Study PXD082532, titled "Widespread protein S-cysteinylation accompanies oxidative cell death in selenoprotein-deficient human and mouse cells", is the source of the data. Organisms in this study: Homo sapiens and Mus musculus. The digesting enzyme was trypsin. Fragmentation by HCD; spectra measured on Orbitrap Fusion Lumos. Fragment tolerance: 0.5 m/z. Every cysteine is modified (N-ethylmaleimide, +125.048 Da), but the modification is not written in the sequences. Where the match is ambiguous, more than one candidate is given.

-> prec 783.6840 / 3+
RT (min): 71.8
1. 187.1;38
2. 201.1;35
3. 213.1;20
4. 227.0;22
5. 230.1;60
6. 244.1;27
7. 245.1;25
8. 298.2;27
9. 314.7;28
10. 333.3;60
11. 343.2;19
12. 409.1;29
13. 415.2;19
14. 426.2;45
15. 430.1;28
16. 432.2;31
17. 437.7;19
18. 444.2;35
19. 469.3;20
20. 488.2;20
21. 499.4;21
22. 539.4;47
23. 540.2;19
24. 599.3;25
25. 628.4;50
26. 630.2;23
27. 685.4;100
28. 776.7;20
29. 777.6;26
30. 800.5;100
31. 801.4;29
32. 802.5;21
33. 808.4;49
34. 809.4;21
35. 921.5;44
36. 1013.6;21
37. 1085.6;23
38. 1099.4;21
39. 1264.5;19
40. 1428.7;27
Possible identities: {"NM[Oxidation]VHPNVICDGCN[Deamidated]GPVVGTR": 0.90}
Modified residues: oxidation on M2 and deamidation on N13
Molecular formula: C97H153N29O33S3
Precursor mass error: -2.0 ppm
Matched intensity: 51%
Bonds covered: 9 of 19
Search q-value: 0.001
Residues the ladder does not order: N1-P5, N6-V7, C9-D10, G11-C12, P15-V16, G18-R20
Interpreted peaks: 333.3 y3, 432.2 y4, 628.4 y6, 314.7 y6^2+, 685.4 y7, 800.5 y8, 1085.6 y10, 1428.7 y12, 298.2 b5^2+, 808.4 b7, 921.5 b8, 1264.5 b10, 415.2 y4-NH3, 244.1 b2-H2O, 343.2 b3-H2O or y7^2+, 801.4 y8 M+1, 809.4 b7 M+1